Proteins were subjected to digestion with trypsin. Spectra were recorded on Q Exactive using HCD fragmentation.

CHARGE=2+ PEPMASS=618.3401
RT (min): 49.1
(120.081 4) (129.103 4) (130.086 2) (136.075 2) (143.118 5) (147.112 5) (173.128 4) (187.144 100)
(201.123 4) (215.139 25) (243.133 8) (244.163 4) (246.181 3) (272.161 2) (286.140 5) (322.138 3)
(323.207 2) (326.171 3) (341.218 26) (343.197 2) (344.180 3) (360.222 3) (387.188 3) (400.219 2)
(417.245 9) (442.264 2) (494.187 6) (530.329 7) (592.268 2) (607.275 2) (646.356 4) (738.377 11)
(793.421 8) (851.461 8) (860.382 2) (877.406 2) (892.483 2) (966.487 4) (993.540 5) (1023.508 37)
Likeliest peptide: LETVFGFTPPK
Confidence: very high
Molecular formula: C60H90N12O16 | Precursor error: +4.7 ppm | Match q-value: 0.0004 | Measured neutral mass: 1234.666 Da | Residues the ladder does not order: L1-E2, G6-F7
Peaks accounted for:
(120.081 4)[imm F] (129.103 4)[y1-H2O] (130.086 2)[y1-NH3] (136.075 2)[unassigned] (143.118 5)[unassigned] (147.112 5)[y1] (173.128 4)[unassigned] (187.144 100)[unassigned]
(201.123 4)[unassigned] (215.139 25)[a2] (243.133 8)[b2] (244.163 4)[y2] (246.181 3)[unassigned] (272.161 2)[unassigned] (286.140 5)[unassigned] (322.138 3)[unassigned]
(323.207 2)[y3-H2O] (326.171 3)[b3-H2O] (341.218 26)[y3] (343.197 2)[unassigned] (344.180 3)[b3] (360.222 3)[unassigned] (387.188 3)[unassigned] (400.219 2)[unassigned]
(417.245 9)[unassigned] (442.264 2)[y4] (494.187 6)[unassigned] (530.329 7)[unassigned] (592.268 2)[unassigned] (607.275 2)[unassigned] (646.356 4)[y6] (738.377 11)[unassigned]
(793.421 8)[y7] (851.461 8)[unassigned] (860.382 2)[unassigned] (877.406 2)[unassigned] (892.483 2)[y8] (966.487 4)[unassigned] (993.540 5)[y9] (1023.508 37)[unassigned]